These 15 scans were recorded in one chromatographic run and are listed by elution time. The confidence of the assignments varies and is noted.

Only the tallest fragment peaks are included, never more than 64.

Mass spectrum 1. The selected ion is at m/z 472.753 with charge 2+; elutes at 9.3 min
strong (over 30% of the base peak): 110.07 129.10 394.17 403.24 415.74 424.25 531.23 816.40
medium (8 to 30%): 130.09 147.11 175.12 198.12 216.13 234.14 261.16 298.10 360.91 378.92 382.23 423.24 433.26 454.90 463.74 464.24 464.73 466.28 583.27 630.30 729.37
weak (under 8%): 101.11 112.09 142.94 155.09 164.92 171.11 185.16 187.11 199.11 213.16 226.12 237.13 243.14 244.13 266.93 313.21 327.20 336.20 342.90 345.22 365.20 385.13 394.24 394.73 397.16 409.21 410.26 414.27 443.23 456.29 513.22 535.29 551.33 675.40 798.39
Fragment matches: 101.11: a1; 110.07: Imm-H; 129.10: y1-18; 130.09: y1-17; 147.11: y1; 198.12: b2-18; 199.11: b2-17; 216.13: b2; 234.14: y2; 336.20: VVH internal; 385.13: HC[Carbamidomethyl]S internal; 394.17: y3; 397.16: VHC[Carbamidomethyl] internal; 414.27: b4; 423.24: SVVH internal; 463.74: precursor-18(2+); 464.24: precursor-17(2+); 513.22: y4-18; 531.23: y4; 551.33: b5; 630.30: y5; 729.37: y6; 798.39: b7; 816.40: y7
First choice: KSVVHC[Carbamidomethyl]SK
Estimated probability: 0.99
From protein: E3 ubiquitin-protein ligase RNF213 (RNF213, Q63HN8); Position in protein: 4732-4739

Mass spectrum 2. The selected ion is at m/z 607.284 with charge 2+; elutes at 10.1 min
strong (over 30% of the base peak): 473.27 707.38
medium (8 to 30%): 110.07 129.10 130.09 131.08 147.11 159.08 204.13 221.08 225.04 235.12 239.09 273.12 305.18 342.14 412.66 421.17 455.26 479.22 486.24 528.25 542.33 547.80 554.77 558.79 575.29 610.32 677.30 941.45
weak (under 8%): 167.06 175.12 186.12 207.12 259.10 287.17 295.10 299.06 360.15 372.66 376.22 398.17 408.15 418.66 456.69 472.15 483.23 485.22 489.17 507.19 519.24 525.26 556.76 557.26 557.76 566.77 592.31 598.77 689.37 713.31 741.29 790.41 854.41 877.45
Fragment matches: 110.07: Imm-H; 129.10: y1-18; 130.09: y1-17; 131.08: a2; 147.11: y1; 159.08: b2; 186.12: y2-18; 204.13: y2; 207.12: PH-28 internal; 235.12: PH internal; 259.10: GNS internal; 273.12: b3; 287.17: y3-18; 305.18: y3; 342.14: b4-18; 360.15: b4; 376.22: y4; 455.26: y5-18; 473.27: y5; 489.17: b5-18; 507.19: b5; 519.24: y10-18(2+); 528.25: y10(2+); 556.76: y11(2+); 557.26: y11(2+)+i; 557.76: y11(2+)+2i; 575.29: precursor-64(2+); 592.31: y6-18; 598.77: precursor-17(2+); 677.30: b7-64; 689.37: y7-18; 707.38: y7; 741.29: b7; 790.41: y8-64; 854.41: y8; 877.45: y9-64; 941.45: y9
First choice: TGNSM[Oxidation]PHPATGK
Estimated probability: 0.99
From protein: Treacle protein (TCOF1, Q13428); Position in protein: 135-146

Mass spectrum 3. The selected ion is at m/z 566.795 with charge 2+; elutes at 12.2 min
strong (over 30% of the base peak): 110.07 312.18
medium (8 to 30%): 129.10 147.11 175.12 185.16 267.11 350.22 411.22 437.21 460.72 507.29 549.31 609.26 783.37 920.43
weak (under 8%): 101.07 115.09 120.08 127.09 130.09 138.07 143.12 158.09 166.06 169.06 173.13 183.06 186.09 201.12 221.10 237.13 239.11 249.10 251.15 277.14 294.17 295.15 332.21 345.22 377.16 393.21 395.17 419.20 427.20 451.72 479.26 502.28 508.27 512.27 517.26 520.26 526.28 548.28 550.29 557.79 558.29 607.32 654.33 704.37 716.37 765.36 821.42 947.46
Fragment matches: 101.07: Imm-Q; 110.07: Imm-H; 158.09: y1-17; 175.12: y1; 185.16: a2; 239.11: HE-28 internal; 249.10: HE-18 internal; 251.15: IH internal; 267.11: HE internal; 294.17: y2-18; 295.15: y2-17; 312.18: y2; 332.21: b3-18; 350.22: b3; 377.16: HEQ-18 internal; 395.17: HEQ internal; 427.20: y3; 451.72: y7-18(2+); 460.72: y7(2+); 479.26: b4; 517.26: y8(2+); 526.28: y4; 557.79: precursor-18(2+); 558.29: precursor-18(2+)+i; 607.32: b5; 654.33: y5; 765.36: y6-18; 783.37: y6; 821.42: b7; 920.43: y7
First choice: VIHEQVN[Deamidated]HR
Estimated probability: 0.99
From protein: DNA topoisomerase 2-alpha (TOP2A, P11388); Position in protein: 288-296

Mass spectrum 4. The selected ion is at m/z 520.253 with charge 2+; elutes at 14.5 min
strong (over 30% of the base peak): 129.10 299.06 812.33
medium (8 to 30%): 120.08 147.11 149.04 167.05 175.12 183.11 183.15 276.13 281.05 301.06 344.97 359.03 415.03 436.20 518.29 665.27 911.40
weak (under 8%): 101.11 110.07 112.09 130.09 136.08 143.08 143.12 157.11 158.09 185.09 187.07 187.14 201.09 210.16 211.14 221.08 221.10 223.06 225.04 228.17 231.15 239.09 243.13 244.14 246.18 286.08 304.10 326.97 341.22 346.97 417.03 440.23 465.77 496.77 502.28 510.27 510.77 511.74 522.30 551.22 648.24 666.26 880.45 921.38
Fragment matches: 101.11: a1; 112.09: Imm-R-17; 120.08: Imm-F; 157.11: y1-18; 158.09: y1-17; 175.12: y1; 210.16: b2-18; 211.14: b2-17; 228.17: b2; 436.20: y3; 511.74: precursor-17(2+); 551.22: y4; 648.24: y5-17; 665.27: y5; 812.33: y6; 911.40: y7
First choice: KVFNDTC[Carbamidomethyl]R
Estimated probability: 0.99
From protein: Leucine-rich PPR motif-containing protein, mitochondrial (LRPPRC, P42704); Position in protein: 107-114

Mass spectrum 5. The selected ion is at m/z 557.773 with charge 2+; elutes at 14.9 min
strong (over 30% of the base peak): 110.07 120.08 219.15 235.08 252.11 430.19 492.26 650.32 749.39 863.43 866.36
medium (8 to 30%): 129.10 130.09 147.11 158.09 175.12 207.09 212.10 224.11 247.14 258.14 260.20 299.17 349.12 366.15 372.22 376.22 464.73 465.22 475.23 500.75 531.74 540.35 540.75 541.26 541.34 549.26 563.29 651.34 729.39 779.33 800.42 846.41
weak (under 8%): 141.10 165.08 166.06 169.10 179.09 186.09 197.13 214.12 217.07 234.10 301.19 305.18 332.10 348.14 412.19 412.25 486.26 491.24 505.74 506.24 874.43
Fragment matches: 110.07: Imm-H; 141.10: AP-28 internal; 158.09: y1-17; 169.10: AP internal; 175.12: y1; 214.12: NV internal; 224.11: a2; 234.10: b2-18; 235.08: b2-17; 252.11: b2; 258.14: VSA internal; 348.14: b3-18; 349.12: b3-17; 366.15: b3; 465.22: b4; 475.23: y4-17; 492.26: y4; 500.75: y9(2+); 549.26: precursor-17(2+); 563.29: y5; 650.32: y6; 749.39: y7; 846.41: y8-17; 863.43: y8
First choice: NHNVSAPYGR
Estimated probability: 0.99
Further peaks fit a co-eluting peptide: FVSGAC[Carbamidomethyl]DASAK [z=2] - 147.11: y1; 247.14: b2; 305.18: y3; 376.22: y4; 491.24: y5; 779.33: y8; 866.36: y9

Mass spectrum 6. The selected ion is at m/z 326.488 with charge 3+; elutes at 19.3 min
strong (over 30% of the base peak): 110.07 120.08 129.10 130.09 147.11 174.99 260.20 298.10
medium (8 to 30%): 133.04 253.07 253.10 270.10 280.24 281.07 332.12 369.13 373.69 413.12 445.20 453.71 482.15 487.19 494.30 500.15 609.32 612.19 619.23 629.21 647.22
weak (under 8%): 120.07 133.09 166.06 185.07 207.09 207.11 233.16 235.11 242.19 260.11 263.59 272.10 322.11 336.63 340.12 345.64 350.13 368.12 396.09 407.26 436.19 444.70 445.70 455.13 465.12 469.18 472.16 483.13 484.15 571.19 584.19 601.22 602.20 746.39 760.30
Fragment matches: 110.07: Imm-H; 120.08: Imm-F; 129.10: y1-18; 130.09: y1-17; 133.04: Imm-C(cam); 147.11: y1; 185.07: b3(2+); 207.11: SF-28 internal; 235.11: SF internal; 242.19: y2-18; 260.20: y2; 270.10: C[Carbamidomethyl]H-28 internal; 298.10: C[Carbamidomethyl]H internal; 322.11: HDS-18 internal; 332.12: DSF-18 internal; 340.12: HDS internal; 350.13: DSF internal; 369.13: b3; 373.69: y6(2+); 407.26: y3; 413.12: C[Carbamidomethyl]HD internal; 444.70: y7-18(2+); 445.20: y7-17(2+); 453.71: y7(2+); 484.15: b4; 487.19: HDSF internal; 494.30: y4; 500.15: C[Carbamidomethyl]HDS internal; 571.19: b5; 609.32: y5; 746.39: y6
First choice: AC[Carbamidomethyl]HDSFLK
Estimated probability: 0.99
From protein: Protein S100-A11 (S100A11, P31949); Position in protein: 90-97

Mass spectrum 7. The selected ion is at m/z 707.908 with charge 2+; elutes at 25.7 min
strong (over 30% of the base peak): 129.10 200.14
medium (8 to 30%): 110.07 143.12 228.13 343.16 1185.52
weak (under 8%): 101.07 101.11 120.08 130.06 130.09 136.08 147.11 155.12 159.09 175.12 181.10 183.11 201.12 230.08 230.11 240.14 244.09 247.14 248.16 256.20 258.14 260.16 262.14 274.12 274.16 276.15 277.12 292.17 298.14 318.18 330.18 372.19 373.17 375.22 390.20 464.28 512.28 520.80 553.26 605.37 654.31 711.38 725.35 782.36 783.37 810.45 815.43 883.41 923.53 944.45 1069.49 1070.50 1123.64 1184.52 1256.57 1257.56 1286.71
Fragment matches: 101.07: Imm-Q; 101.11: a1; 110.07: Imm-H; 129.10: y1-18; 130.09: y1-17; 136.08: Imm-Y; 147.11: y1; 258.14: y2-18; 274.16: b2-18; 276.15: y2; 292.17: b2; 375.22: y3; 512.28: y4; 520.80: b9(2+); 605.37: b5; 711.38: y6; 810.45: y7; 923.53: y8; 1123.64: y10; 1286.71: y11
First choice: KYSLIVAQHVEK
Estimated probability: 0.99
From protein: Golgin subfamily A member 4 (GOLGA4, Q13439); Position in protein: 1807-1818

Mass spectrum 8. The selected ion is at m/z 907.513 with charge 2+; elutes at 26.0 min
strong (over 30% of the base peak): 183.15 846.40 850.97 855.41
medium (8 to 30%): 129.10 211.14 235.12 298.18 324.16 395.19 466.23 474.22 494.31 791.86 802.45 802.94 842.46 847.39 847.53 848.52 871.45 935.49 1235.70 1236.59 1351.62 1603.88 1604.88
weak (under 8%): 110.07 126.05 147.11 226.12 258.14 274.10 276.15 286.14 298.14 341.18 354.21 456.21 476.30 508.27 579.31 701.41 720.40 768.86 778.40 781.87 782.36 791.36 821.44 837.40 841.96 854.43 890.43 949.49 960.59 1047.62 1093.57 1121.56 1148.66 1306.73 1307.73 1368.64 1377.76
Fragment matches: 110.07: Imm-H; 129.10: y1-18; 147.11: y1; 183.15: a2; 211.14: b2; 298.14: PEA internal; 298.18: SLP internal; 324.16: PPE internal; 354.21: PQK internal; 395.19: PPEA internal; 456.21: PEAAS internal; 466.23: PPEAA internal; 476.30: y4-18; 494.31: y4; 508.27: b5; 579.31: b6; 701.41: PQKPHL internal; 802.45: y15(2+); 802.94: y15(2+)+i; 841.96: y16-18(2+); 842.46: y16-17(2+); 850.97: y16(2+); 854.43: b9; 949.49: b10-18; 960.59: y8; 1047.62: y9; 1148.66: y10; 1235.70: y11; 1306.73: y12; 1307.73: y12+i; 1377.76: y13; 1603.88: y15; 1604.88: y15+i
First choice: LPPEAASTSLPQKPHLK
Estimated probability: 0.99
From protein: Activating transcription factor 7-interacting protein 1 (ATF7IP, Q6VMQ6); Position in protein: 1151-1167

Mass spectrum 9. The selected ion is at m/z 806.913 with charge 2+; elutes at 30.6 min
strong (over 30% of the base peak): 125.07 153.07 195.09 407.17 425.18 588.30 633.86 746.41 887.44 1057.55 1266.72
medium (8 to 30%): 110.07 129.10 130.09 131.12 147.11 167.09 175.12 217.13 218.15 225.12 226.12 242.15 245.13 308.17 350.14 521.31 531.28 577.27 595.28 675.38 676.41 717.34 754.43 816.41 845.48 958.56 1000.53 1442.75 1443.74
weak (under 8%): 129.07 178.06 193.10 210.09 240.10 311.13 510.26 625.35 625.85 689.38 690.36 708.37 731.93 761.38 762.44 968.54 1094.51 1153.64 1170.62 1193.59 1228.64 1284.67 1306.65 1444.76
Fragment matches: 129.10: y1-18; 130.09: y1-17; 147.11: y1; 153.07: b2-18; 210.09: b3-18; 218.15: y2; 242.15: GLA internal; 311.13: b4-18; 425.18: b6-18; 531.28: y5; 588.30: y6; 595.28: b8-18; 708.37: b9-18; 717.34: y7; 816.41: y8; 887.44: y9; 1000.53: y10; 1057.55: y11; 1170.62: y12; 1284.67: y14; 1442.75: y16
First choice: [Acetyl]-GAGTGGLGLAVEGPSEAK
Estimated probability: 0.99
From protein: Filamin-A (FLNA, P21333); Position in protein: 1382-1399

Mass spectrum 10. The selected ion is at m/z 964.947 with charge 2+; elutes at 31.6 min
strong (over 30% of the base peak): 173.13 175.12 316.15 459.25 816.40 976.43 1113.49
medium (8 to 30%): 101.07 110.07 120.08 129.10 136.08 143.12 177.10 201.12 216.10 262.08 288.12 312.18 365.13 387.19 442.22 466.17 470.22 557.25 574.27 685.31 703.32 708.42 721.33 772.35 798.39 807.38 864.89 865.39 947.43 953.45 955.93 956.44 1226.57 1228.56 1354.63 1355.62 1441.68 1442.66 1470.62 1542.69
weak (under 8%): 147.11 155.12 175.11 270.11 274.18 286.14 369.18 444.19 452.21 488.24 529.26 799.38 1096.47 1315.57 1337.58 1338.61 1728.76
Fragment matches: 101.07: Imm-Q; 110.07: Imm-H; 120.08: Imm-F; 173.13: a2; 175.12: y1; 201.12: b2; 216.10: SQ internal; 270.11: DAT-18 internal; 286.14: VDA internal; 288.12: DAT internal; 312.18: y2; 316.15: b3; 369.18: b4-18; 387.19: b4; 442.22: y3-17; 459.25: y3; 470.22: b5-18; 488.24: b5; 557.25: b10(2+); 574.27: y4; 685.31: b7-18; 703.32: b7; 721.33: y11(2+); 798.39: b8-18; 799.38: b8-17; 807.38: y13(2+); 816.40: b8; 864.89: y14(2+); 865.39: y14(2+)+i; 953.45: b9; 955.93: precursor-18(2+); 956.44: precursor-17(2+); 976.43: y7; 1096.47: b10-17; 1113.49: b10; 1226.57: b11; 1338.61: b12-17; 1354.63: y10; 1355.62: b12; 1441.68: y11; 1542.69: y12; 1728.76: y14
First choice: TVDATSQIHC[Carbamidomethyl]IEDFHR
Estimated probability: 0.99
From protein: Thyroid receptor-interacting protein 6 (TRIP6, Q15654); Position in protein: 378-393

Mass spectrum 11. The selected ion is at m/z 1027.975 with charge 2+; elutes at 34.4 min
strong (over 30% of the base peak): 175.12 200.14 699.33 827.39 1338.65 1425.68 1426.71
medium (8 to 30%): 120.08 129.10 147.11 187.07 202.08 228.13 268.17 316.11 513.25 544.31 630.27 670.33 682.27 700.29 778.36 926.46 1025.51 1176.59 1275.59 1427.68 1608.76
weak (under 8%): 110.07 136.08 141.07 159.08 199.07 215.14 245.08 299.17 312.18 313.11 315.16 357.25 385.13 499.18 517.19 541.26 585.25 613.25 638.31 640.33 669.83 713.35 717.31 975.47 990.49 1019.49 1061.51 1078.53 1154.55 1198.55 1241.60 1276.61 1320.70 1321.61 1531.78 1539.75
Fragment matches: 110.07: Imm-H; 159.08: a2; 175.12: y1; 187.07: b2; 200.14: NL-28 internal; 202.08: SN internal; 228.13: NL internal; 245.08: DE internal; 312.18: y2; 315.16: SNL internal; 316.11: b3; 385.13: b4-18; 499.18: b5-18; 513.25: y4; 517.19: b5; 613.25: b6-17; 630.27: b6; 640.33: PSEVVQ internal; 669.83: y11(2+); 699.33: y5; 700.29: b7-17; 713.35: y12(2+); 717.31: b7; 827.39: y6; 926.46: y7; 1025.51: y8; 1241.60: y10; 1321.61: y11-17; 1338.65: y11; 1425.68: y12
First choice: ADESNLSPSEVVQWSNHR
Estimated probability: 0.99
From protein: Liprin-beta-2 (PPFIBP2, Q8ND30); Position in protein: 705-722

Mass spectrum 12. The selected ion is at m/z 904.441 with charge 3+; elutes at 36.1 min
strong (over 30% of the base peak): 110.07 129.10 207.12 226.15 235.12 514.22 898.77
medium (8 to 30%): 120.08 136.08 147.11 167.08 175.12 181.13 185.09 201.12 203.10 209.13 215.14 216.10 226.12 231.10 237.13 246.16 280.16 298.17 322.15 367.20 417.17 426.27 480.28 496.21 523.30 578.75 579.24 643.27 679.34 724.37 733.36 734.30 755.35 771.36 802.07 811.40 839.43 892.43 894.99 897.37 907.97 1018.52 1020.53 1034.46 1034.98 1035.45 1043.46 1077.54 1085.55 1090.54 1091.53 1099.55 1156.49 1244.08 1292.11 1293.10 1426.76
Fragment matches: 110.07: Imm-H; 136.08: Imm-Y; 167.08: PS-18 internal; 185.09: PS internal; 201.12: SL internal; 207.12: PH-28 internal; 209.13: b2-17; 215.14: LT internal; 226.15: b2; 235.12: PH internal; 280.16: PSL-18 internal; 298.17: PSL internal; 322.15: PHS internal; 417.17: y4; 426.27: b4; 496.21: y5-18; 514.22: y5; 643.27: y11(2+); 734.30: y7; 839.43: b16(2+); 897.37: y8; 898.77: precursor-17(3+); 907.97: b17(2+); 1034.46: y19-18(2+); 1043.46: y19(2+); 1090.54: b20-18(2+); 1099.55: b20(2+); 1292.11: y24(2+); 1426.76: b14
First choice: KPSLSLTLTLGEADHNHYGYPHSSS
Estimated probability: 0.90
From protein: Phospholipid phosphatase 2 (PLPP2, O43688); Position in protein: 264-288

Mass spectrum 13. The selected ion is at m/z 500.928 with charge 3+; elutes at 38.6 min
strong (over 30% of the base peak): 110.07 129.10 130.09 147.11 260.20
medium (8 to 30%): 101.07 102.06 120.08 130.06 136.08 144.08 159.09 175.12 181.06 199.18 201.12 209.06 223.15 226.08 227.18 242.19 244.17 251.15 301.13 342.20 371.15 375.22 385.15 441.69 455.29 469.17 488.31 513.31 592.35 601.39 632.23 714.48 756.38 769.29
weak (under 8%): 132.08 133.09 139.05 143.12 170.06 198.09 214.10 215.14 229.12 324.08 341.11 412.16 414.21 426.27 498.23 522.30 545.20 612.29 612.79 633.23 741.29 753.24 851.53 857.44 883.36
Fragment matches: 101.07: a1; 102.06: Imm-E; 110.07: Imm-H; 129.10: y1-18; 130.09: y1-17; 136.08: Imm-Y; 147.11: y1; 199.18: IL-28 internal; 201.12: LD-28 internal; 223.15: HI-28 internal; 226.08: b2-17; 227.18: IL internal; 229.12: LD internal; 242.19: y2-18; 251.15: HI internal; 260.20: y2; 301.13: YH internal; 341.11: b3-17; 342.20: LLD internal; 375.22: y3; 385.15: b6-18(2+); 414.21: YHI internal; 426.27: y7(2+); 441.69: b7-18(2+); 455.29: ILLD internal; 469.17: b4-18; 488.31: y4; 498.23: b8-18(2+); 545.20: N[Deamidated]EYH internal; 601.39: y5; 612.29: b10-18(2+); 612.79: b10-17(2+); 632.23: b5-18; 714.48: y6; 769.29: b6-18; 851.53: y7; 883.36: b7-17
First choice: QNN[Deamidated]EYHILLDIK
Estimated probability: 0.60
Other candidates: QN[Deamidated]NEYHILLDIK (prob. 0.30); Q[Deamidated]NNEYHILLDIK (prob. 0.05)
These differ only in where the modification sits.
From protein: Keratin, type I cytoskeletal 20 (KRT20, P35900); Position in protein: 349-360

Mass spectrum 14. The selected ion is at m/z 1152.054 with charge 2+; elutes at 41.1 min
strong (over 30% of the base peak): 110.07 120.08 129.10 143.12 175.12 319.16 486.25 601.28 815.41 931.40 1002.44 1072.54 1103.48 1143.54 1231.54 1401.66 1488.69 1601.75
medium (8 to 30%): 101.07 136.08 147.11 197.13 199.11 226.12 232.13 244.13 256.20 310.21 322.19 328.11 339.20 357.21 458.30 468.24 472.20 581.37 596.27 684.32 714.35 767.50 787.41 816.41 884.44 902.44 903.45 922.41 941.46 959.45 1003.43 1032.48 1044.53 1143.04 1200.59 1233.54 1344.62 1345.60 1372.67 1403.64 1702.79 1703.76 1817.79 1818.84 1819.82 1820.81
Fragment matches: 101.07: Imm-Q; 120.08: Imm-F; 175.12: y1; 226.12: b2-18; 244.13: b2; 322.19: y2; 339.20: b3-18; 357.21: b3; 468.24: b4-18; 486.25: b4; 601.28: b5; 684.32: b6-18; 714.35: y6; 787.41: a7; 815.41: b7; 884.44: b8-18; 902.44: b8; 903.45: b8+i; 931.40: y8; 941.46: b9-18; 959.45: b9; 1002.44: y9; 1072.54: b10; 1103.48: y10; 1143.04: precursor-18(2+); 1143.54: precursor-17(2+); 1200.59: b11; 1231.54: y11; 1344.62: y12; 1372.67: b13; 1401.66: y13; 1488.69: y14; 1601.75: y15; 1702.79: y16; 1817.79: b18-17
First choice: KDIEDTLSGIQTAGC[Carbamidomethyl]GSTFFR
Estimated probability: 0.99
From protein: Calcium uptake protein 2, mitochondrial (MICU2, Q8IYU8); Position in protein: 130-150

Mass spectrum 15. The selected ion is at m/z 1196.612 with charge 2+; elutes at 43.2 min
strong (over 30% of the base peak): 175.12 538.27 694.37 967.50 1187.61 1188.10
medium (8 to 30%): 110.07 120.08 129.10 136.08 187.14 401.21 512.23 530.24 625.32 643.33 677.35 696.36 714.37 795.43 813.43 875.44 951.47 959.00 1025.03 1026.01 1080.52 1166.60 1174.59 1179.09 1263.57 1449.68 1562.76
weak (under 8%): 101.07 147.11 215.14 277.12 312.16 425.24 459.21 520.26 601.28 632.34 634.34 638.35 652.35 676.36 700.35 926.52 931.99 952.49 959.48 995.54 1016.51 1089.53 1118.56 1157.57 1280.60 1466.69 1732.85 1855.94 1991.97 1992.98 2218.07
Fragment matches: 110.07: Imm-H; 175.12: y1; 187.14: a2; 215.14: b2; 401.21: y3; 459.21: b4; 512.23: b5-18; 520.26: y4-18; 530.24: b5; 538.27: y4; 625.32: b6-18; 643.33: b6; 676.36: y5-18; 677.35: y5-17; 694.37: y5; 696.36: b7-18; 714.37: b7; 795.43: b8-18; 813.43: b8; 875.44: y16(2+); 926.52: b9; 931.99: y17(2+); 951.47: y8; 959.00: y18-17(2+); 967.50: y18(2+); 995.54: b10-18; 1016.51: y19-17(2+); 1025.03: y19(2+); 1080.52: y9; 1089.53: y20(2+); 1187.61: precursor-18(2+); 1188.10: precursor-17(2+); 1263.57: y11-17; 1280.60: y11; 1449.68: y13-17; 1466.69: y13; 1562.76: y14-17; 1732.85: y16-17; 2218.07: b21
First choice: TIEDAIAVLSVAEEAADRHPER
Estimated probability: 0.99
From protein: Coiled-coil domain-containing protein 124 (CCDC124, Q96CT7); Position in protein: 146-167

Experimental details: The sample material stems from Homo sapiens. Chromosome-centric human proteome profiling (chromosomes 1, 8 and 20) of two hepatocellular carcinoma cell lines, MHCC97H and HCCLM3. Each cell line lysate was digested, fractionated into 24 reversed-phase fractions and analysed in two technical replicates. Experimental condition: run type: fraction series; strain: MHCC97H; material: cells; health: hepatocellular carcinoma; method: Q Exactive, data-dependent LC-MS/MS. Tandem mass spectra were obtained by HCD.